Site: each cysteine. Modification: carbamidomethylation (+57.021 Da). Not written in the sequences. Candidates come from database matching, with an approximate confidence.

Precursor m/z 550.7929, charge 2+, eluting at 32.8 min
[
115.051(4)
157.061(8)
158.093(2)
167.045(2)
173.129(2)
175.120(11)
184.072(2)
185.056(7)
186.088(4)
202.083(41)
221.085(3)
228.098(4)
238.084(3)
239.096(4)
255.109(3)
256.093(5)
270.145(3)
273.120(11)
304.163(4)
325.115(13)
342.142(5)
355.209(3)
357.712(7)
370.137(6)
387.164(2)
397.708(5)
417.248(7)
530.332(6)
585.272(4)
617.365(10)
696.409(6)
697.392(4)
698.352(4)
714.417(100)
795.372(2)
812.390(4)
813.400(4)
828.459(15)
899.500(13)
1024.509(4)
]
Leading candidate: SNANPSLLER
Match confidence: 0.99
Close rivals: nothing close
PTMs: none
Elemental formula: C45H77N15O17
Intensity explained: 76%
Protein: Small ribosomal subunit protein mS29 (DAP3, P51398)
Species: Homo sapiens
Neutral mass: 1099.571 Da
Stretches of unproven order: S1-N2
Labelled peaks:
[
115.051(4) (unassigned)
157.061(8) (unassigned)
158.093(2) (y1-NH3)
167.045(2) (unassigned)
173.129(2) (unassigned)
175.120(11) (y1)
184.072(2) (b2-H2O)
185.056(7) (b2-NH3)
186.088(4) (int(NA))
202.083(41) (b2)
221.085(3) (unassigned)
228.098(4) (unassigned)
238.084(3) (unassigned)
239.096(4) (unassigned)
255.109(3) (b3-H2O)
256.093(5) (b3-NH3)
270.145(3) (unassigned)
273.120(11) (b3)
304.163(4) (y2)
325.115(13) (unassigned)
342.142(5) (unassigned)
355.209(3) (unassigned)
357.712(7) (y6++)
370.137(6) (b4-NH3)
387.164(2) (b4)
397.708(5) (unassigned)
417.248(7) (y3)
530.332(6) (y4)
585.272(4) (unassigned)
617.365(10) (y5)
696.409(6) (y6-H2O)
697.392(4) (y6-NH3)
698.352(4) (unassigned)
714.417(100) (y6)
795.372(2) (unassigned)
812.390(4) (unassigned)
813.400(4) (unassigned)
828.459(15) (y7)
899.500(13) (y8)
1024.509(4) (unassigned)
]

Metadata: The sample material stems from Homo sapiens. Ions fragmented via HCD.